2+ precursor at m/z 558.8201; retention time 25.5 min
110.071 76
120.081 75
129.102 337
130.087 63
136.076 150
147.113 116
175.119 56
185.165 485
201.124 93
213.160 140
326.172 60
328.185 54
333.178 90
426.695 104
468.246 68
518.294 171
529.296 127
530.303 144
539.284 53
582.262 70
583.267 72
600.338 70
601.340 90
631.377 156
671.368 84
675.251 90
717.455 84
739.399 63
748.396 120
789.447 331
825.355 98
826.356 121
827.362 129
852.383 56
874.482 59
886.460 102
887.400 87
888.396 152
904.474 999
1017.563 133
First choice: VLDGTITIER 0.99
Modifications: none
Calculated mass: 1115.6186 Da
Cleavages seen: 6 of 9
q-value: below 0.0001
Protein match: Dihydroorotase, multifunctional complex type (Celly_0991, F0RE58)
Location: 343-352
Ions assigned:
y1 175.119
a2 185.165
b2 213.160
b3 328.185
b5-H2O 468.246
y4 518.294
y5 631.377
y7 789.447
y8-H2O 886.460
y8 904.474
y9 1017.563

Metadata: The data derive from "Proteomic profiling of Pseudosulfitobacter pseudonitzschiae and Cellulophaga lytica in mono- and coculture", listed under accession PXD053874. Organisms in this study: Cellulophaga lytica and Pseudosulfitobacter pseudonitzschiae. The sample: material: cells from agar colonies; medium: RMAR agar (1.2% agar). Proteins were cut into peptides with trypsin. The mass spectrometer used was Orbitrap Exploris 480, with HCD as the fragmentation method.